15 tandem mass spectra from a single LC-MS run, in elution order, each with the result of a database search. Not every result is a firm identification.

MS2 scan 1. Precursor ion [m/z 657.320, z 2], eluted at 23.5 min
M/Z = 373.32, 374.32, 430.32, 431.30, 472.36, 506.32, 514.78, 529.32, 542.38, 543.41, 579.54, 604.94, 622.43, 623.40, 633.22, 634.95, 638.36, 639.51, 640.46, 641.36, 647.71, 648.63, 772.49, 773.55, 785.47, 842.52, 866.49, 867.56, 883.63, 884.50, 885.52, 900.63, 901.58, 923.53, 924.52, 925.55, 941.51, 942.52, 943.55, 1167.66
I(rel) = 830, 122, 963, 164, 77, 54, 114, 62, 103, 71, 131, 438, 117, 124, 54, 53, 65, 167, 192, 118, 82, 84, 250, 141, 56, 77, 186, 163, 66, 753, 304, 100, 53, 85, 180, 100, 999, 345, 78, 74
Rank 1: GVEQQD[Carbamidomethyl]GAVPEK
Confidence in the match: 0.45
Alternatives: GVEQQDGAVPE[Carbamidomethyl]K - 0.25
Peak annotations (top candidate):
- b9, 941.51
- y3, 373.32
- b9+i, 942.52
- y7, 772.49
- b9-17, 924.52
- y7+i, 773.55
- y10^2, 579.54
- y3+i, 374.32
- y9^2, 514.78
- b5, 542.38
- b9-17+i, 925.55
- y8, 900.63
- b9-18, 923.53
- parent-18^2, 648.63
- b8, 842.52
- y4, 472.36
- b11, 1167.66
- y5, 543.41
- y8-17, 883.63
- y8+i, 901.58

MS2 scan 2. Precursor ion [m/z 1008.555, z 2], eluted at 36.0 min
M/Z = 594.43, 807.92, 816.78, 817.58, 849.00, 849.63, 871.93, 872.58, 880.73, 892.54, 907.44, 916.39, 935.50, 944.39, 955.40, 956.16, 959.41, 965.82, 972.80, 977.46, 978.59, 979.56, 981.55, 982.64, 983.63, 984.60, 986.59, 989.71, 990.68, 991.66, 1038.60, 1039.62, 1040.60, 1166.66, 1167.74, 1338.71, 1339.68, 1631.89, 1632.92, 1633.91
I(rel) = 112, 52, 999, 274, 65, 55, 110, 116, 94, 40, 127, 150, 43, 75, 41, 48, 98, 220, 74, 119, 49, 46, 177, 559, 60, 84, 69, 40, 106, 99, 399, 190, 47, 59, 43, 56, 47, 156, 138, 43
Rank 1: SPAQPPVTAKPPAQQAGLEK selected as M+1
Confidence in the match: 0.90
Intensity explained: 49%; Backbone bonds with an ion: 6 of 19; From protein: Protein piccolo (Pclo, Q9QYX7); Residues: 299-318
Peak annotations:
- y16^2, 816.78
- y10, 1038.60
- y10+i, 1039.62
- y16, 1631.89
- y18^2, 916.39
- y16+i, 1632.92
- b10, 977.46
- b10-18, 959.41
- y17^2, 880.73
- y11, 1166.66
- y13, 1338.71
- b9, 849.63
- b10+i, 978.59
- y13+i, 1339.68
- y11+i, 1167.74

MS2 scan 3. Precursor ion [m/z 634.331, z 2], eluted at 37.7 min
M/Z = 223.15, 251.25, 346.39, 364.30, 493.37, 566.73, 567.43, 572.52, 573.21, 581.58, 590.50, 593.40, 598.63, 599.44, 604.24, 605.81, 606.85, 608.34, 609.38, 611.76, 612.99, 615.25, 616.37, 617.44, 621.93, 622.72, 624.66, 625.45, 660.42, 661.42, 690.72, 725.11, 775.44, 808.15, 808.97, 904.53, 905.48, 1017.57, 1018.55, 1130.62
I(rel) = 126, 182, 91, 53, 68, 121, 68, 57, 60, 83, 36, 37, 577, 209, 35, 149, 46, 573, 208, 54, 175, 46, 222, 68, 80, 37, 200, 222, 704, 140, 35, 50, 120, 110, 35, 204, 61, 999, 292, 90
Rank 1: HIIEDPC[Propionamide]TLR
Confidence in the match: 0.65
Peak annotations:
- y8, 1017.57
- y5, 660.42
- b5, 608.34
- y8+i, 1018.55
- parent-18^2, 625.45
- b5+i, 609.38
- y7, 904.53
- b2, 251.25
- y5+i, 661.42
- a2, 223.15
- y6, 775.44
- b3-18, 346.39
- y9, 1130.62
- b4, 493.37
- y7+i, 905.48
- b3, 364.30
- b5-18, 590.50

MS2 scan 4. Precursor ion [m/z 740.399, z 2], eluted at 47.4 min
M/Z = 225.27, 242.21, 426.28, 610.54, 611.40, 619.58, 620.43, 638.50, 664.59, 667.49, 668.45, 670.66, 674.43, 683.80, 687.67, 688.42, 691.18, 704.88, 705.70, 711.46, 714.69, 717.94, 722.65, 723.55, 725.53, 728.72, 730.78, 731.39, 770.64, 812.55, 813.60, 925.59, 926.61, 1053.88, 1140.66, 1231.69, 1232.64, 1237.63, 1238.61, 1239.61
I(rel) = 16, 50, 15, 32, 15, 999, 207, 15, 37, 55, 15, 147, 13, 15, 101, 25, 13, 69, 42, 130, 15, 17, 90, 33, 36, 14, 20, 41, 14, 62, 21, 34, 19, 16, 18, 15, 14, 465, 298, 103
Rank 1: LQPSQLSSNLYTK selected as M+1
Confidence in the match: 0.99
Intensity explained: 63%; Backbone bonds with an ion: 6 of 12; From protein: Sacsin (Sacs, Q9JLC8); Residues: 277-289
Peak annotations:
- y11^2, 619.58
- y11, 1237.63
- y11+i, 1238.61
- y7, 812.55
- b6, 667.49
- b2, 242.21
- y6, 725.53
- y8, 925.59
- y11-18^2, 610.54
- y8+i, 926.61
- b4, 426.28
- b6+i, 668.45
- b11, 1231.69
- b11+i, 1232.64

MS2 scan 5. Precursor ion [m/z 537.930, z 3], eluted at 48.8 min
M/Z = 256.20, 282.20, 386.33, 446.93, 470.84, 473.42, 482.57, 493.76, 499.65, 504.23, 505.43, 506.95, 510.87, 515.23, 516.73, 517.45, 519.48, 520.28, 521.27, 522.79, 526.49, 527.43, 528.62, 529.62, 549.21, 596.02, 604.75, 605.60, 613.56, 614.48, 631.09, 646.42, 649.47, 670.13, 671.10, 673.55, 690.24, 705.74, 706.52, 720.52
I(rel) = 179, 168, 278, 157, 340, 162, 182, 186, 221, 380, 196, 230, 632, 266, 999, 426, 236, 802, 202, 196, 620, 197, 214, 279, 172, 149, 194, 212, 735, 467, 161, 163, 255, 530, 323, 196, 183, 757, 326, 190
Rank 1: not identified

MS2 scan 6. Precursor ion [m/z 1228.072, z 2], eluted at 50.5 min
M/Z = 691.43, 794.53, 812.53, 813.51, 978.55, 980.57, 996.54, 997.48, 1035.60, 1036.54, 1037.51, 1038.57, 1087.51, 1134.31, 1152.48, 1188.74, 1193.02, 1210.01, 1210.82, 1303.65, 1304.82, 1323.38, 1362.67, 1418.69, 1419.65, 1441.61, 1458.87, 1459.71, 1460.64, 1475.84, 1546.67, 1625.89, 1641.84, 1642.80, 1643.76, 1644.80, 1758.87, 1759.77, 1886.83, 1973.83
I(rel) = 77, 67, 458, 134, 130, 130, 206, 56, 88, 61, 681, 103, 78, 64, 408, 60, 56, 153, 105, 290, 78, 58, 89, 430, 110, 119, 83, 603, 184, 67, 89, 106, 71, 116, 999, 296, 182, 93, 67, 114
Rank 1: APISLSQDPSPPLN[Deamidated]GSTTSC[Carbamidomethyl]GPDR
Confidence in the match: 0.99
Intensity explained: 88%; Backbone bonds with an ion: 13 of 23; From protein: Microtubule-associated protein 1A (Map1a, Q9QYR6); Residues: 2039-2062
Peak annotations:
- y16, 1643.76
- y10, 1037.51
- y14, 1459.71
- b8, 812.53
- b14, 1418.69
- y11, 1152.48
- y16+i, 1644.80
- b13, 1303.65
- b10, 996.54
- y14+i, 1460.64
- y17, 1758.87
- b8+i, 813.51
- b10-18, 978.55
- y9, 980.57
- y14-18, 1441.61
- y19, 1973.83
- b14+i, 1419.65
- y10+i, 1038.57
- y17+i, 1759.77
- y15, 1546.67
- y13, 1362.67
- b15-17, 1458.87
- y21^2, 1087.51
- b13+i, 1304.82
- y6, 691.43
- y18, 1886.83
- b15, 1475.84
- b8-18, 794.53
- b10+i, 997.48
- y23^2, 1193.02

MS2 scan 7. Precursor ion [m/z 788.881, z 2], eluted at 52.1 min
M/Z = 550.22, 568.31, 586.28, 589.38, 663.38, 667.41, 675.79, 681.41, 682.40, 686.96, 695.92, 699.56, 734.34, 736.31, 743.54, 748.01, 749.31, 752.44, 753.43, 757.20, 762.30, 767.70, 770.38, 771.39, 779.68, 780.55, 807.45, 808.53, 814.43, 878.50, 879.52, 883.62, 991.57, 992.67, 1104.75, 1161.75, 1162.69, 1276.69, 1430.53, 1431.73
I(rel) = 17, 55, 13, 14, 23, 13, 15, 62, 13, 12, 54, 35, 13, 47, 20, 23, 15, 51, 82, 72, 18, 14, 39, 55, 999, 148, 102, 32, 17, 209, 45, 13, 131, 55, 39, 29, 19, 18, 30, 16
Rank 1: GEGGN[Deamidated]GLLAAM[Oxidation]EEAIK
Confidence in the match: 0.95
Intensity explained: 80%; Backbone bonds with an ion: 9 of 15; From protein: Ryanodine receptor 2 (Ryr2, E9Q401); Residues: 2336-2351
Peak annotations:
- parent-18^2, 779.68
- y8, 878.50
- y9, 991.57
- y7, 807.45
- b9-17, 753.43
- b8-18, 681.41
- b7-18, 568.31
- y9+i, 992.67
- y14^2, 695.92
- b9-18, 752.44
- y6, 736.31
- y8+i, 879.52
- b9, 770.38
- y10, 1104.75
- b8, 699.56
- y7+i, 808.53
- b15, 1430.53
- y11, 1161.75
- y11+i, 1162.69
- b15+i, 1431.73
- y5, 589.38

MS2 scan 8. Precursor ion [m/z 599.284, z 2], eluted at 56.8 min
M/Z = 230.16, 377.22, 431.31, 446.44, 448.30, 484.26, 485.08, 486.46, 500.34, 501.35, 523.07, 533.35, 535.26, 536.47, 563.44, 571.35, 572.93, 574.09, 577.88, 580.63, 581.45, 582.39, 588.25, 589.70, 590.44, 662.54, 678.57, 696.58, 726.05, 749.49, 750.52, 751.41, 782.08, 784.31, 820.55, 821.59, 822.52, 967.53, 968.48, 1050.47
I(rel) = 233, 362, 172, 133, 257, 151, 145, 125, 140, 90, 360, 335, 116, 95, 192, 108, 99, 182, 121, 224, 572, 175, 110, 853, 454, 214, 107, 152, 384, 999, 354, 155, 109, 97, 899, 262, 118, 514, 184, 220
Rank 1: DNFASESWLK selected as M+1
Confidence in the match: 0.99
Intensity explained: 61%; Backbone bonds with an ion: 7 of 9; From protein: Sacsin (Sacs, Q9JLC8); Residues: 3238-3247
Peak annotations:
- y6, 749.49
- y7, 820.55
- parent-18^2, 589.70
- y8, 967.53
- b3, 377.22
- y6+i, 750.52
- y4, 533.35
- y7+i, 821.59
- b4, 448.30
- b2, 230.16
- b9, 1050.47
- y5, 662.54
- y8+i, 968.48
- b4-17, 431.31
- b7, 751.41
- y8^2, 484.26
- y3, 446.44
- b5, 535.26

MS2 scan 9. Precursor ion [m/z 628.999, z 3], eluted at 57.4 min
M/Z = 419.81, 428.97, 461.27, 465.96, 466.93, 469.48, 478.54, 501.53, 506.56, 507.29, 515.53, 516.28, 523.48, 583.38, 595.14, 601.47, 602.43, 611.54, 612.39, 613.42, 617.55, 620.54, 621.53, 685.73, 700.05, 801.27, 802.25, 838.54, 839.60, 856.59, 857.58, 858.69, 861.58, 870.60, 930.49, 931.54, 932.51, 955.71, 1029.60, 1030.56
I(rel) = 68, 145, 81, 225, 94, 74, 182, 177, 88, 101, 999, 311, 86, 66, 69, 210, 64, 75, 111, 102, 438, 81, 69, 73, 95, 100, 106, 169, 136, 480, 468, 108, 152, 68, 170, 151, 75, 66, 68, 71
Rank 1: FHPQYQEVN[Deamidated]GTLPLIK
Confidence in the match: 0.60
Peak annotations:
- b8^2, 515.53
- y8, 856.59
- b7^2, 465.96
- b10^2, 601.47
- y9^2, 478.54
- b7, 930.49
- y8^2, 428.97
- y14^2 or b6, 801.27
- b8-18^2, 506.56
- y9-18^2, 469.48
- y8-18^2, 419.81
- b8, 1029.60
- y5, 583.38
- y9, 955.71

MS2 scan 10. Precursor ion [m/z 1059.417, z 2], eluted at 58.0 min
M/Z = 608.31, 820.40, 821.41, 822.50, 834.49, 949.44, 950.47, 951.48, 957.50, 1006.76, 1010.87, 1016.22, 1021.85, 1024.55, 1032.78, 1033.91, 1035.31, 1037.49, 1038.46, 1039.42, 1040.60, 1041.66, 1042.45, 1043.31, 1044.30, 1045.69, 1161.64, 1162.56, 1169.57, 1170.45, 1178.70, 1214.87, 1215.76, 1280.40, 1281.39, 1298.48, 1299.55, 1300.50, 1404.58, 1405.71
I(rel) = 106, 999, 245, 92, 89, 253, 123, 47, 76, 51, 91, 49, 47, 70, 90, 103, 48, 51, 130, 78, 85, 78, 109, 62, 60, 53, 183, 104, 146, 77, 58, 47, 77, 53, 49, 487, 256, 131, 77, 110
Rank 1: C[Propionamide]SC[Carbamidomethyl]YEGWVLEPDGESC[Carbamidomethyl]R
Confidence in the match: 0.35
Peak annotations:
- y7, 820.40
- b10, 1298.48
- b10+i, 1299.55
- y8, 949.44
- y7+i, 821.41
- y10, 1161.64
- b9, 1169.57
- b8-18, 1038.46
- y8+i, 950.47
- y5, 608.31
- y10+i, 1162.56
- b8-18+i, 1039.42
- y12, 1404.58
- b9+i, 1170.45
- b7, 957.50

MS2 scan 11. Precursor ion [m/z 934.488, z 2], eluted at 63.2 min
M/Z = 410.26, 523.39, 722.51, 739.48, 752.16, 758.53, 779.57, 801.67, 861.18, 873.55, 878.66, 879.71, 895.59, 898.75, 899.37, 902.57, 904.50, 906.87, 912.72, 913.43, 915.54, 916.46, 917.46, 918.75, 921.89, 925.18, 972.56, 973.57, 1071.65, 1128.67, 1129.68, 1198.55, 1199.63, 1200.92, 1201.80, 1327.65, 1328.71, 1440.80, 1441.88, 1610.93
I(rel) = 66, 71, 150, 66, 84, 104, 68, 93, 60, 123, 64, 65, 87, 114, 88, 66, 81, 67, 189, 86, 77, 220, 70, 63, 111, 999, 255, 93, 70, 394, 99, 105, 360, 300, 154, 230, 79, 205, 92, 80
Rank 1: QQAVLQAGVVDYETFAK selected as M+1
Confidence in the match: 0.99
Intensity explained: 64%; Backbone bonds with an ion: 9 of 16; From protein: Nesprin-1 (Syne1, Q6ZWR6); Residues: 7346-7362
Peak annotations:
- parent-18^2, 925.18
- y10, 1128.67
- y11, 1199.63
- y8, 972.56
- y12, 1327.65
- y13, 1440.80
- b7-17, 722.51
- y7, 873.55
- y6, 758.53
- y10+i, 1129.68
- y8+i, 973.57
- y13+i, 1441.88
- b9, 895.59
- y15, 1610.93
- y12+i, 1328.71
- b5-17, 523.39
- y9, 1071.65
- b8-17, 779.57
- b4-17, 410.26
- b7, 739.48
- b9-17, 878.66

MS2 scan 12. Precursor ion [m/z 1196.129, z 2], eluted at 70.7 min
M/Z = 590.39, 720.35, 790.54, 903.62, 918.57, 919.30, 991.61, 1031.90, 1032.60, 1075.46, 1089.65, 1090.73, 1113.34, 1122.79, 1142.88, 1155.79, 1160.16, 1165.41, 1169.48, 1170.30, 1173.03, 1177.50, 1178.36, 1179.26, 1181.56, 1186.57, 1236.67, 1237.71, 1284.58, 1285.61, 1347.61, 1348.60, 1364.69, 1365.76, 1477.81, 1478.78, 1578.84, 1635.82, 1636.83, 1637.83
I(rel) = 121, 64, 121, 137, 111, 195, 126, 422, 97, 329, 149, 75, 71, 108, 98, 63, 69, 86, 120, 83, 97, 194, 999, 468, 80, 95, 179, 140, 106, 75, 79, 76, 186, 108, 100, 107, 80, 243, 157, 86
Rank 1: QLSPESLGTLQFGELSLGKEEK selected as M+1
Confidence in the match: 0.95
Intensity explained: 51%; Backbone bonds with an ion: 13 of 21; From protein: Microtubule-associated protein 1A (Map1a, Q9QYR6); Residues: 1203-1224
Peak annotations:
- y19^2, 1031.90
- y20^2, 1075.46
- y15, 1635.82
- y12, 1364.69
- y11, 1236.67
- y15+i, 1636.83
- y10, 1089.65
- y11+i, 1237.71
- y8, 903.62
- y5, 590.39
- y7, 790.54
- y17^2, 918.57
- y12+i, 1365.76
- b21^2 or y21-18^2, 1122.79
- y13+i, 1478.78
- y13, 1477.81
- y9, 1032.60
- parent-18^2, 1186.57
- y14, 1578.84
- y12-17, 1347.61
- y12-17+i, 1348.60
- y10+i, 1090.73

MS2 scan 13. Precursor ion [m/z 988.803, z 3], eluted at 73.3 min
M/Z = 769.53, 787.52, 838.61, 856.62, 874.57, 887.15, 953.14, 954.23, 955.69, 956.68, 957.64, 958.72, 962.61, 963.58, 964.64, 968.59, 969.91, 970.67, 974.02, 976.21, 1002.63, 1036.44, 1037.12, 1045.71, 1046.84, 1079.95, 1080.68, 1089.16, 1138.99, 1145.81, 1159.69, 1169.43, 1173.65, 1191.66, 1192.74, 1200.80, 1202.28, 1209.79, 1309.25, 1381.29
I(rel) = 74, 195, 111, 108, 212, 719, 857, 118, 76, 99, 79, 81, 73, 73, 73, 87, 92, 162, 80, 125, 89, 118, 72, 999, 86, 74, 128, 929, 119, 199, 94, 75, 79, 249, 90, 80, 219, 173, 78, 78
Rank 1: TESSGVILSPGYPGNYFNSQTC[Carbamidomethyl]AWSIK selected as M+1
Confidence in the match: 0.90
Intensity explained: 59%; Backbone bonds with an ion: 9 of 26; From protein: CUB and sushi domain-containing protein 1 (Csmd1, Q923L3); Residues: 2326-2352
Peak annotations:
- y18^2, 1045.71
- y19^2, 1089.16
- y15^2, 887.15
- b12, 1191.66
- y21^2, 1202.28
- b9, 874.57
- y20^2, 1145.81
- b8, 787.52
- y9, 1080.68
- y14^2, 838.61
- b9-18, 856.62
- b12+i, 1192.74
- y16^2, 968.59
- b12-18, 1173.65
- b24^2, 1309.25
- b8-18, 769.53

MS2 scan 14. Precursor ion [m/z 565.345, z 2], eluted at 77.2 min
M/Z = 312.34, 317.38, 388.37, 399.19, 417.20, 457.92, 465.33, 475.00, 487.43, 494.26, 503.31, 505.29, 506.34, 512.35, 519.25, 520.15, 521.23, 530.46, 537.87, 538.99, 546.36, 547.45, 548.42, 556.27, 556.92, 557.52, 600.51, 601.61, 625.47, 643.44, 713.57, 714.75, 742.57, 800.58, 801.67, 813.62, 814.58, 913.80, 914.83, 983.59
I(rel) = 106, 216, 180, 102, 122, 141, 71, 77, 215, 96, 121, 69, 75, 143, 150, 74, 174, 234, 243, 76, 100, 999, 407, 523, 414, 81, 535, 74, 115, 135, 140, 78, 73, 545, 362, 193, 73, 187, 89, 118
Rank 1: N[Deamidated]TISLLVAGLK
Confidence in the match: 0.95
Intensity explained: 58%; Backbone bonds with an ion: 8 of 10; From protein: Cytoplasmic dynein 1 heavy chain 1 (Dync1h1, Q9JHU4); Residues: 797-807
Peak annotations:
- y8, 800.58
- y6, 600.51
- parent-18^2, 556.27
- y8+i, 801.67
- b5, 530.46
- y3, 317.38
- y5, 487.43
- b8, 813.62
- y9, 913.80
- y4, 388.37
- b5-18, 512.35
- y7, 713.57
- b6, 643.44
- b4, 417.20
- b10, 983.59
- b6-18, 625.47
- b3-18, 312.34
- b4-18, 399.19
- y9+i, 914.83
- y7+i, 714.75
- y6+i, 601.61
- b8+i, 814.58
- b7, 742.57

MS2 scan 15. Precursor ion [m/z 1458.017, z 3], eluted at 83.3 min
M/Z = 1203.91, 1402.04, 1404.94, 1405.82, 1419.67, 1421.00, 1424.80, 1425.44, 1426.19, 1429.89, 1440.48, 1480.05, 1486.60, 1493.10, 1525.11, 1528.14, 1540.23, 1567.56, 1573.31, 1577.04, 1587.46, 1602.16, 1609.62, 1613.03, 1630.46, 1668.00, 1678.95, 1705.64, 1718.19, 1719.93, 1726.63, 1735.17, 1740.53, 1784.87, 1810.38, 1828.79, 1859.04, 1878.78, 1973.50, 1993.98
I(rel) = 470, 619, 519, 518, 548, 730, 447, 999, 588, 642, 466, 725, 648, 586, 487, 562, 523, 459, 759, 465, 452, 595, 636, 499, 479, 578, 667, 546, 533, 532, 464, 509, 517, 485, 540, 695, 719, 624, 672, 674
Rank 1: no confident match

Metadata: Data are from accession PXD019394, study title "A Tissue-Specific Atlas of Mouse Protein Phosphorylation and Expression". Derived from Mus musculus. The digest was prepared with trypsin. Note that the data were acquired on LTQ Orbitrap with CID fragmentation. Fragment tolerance: 0.5 m/z.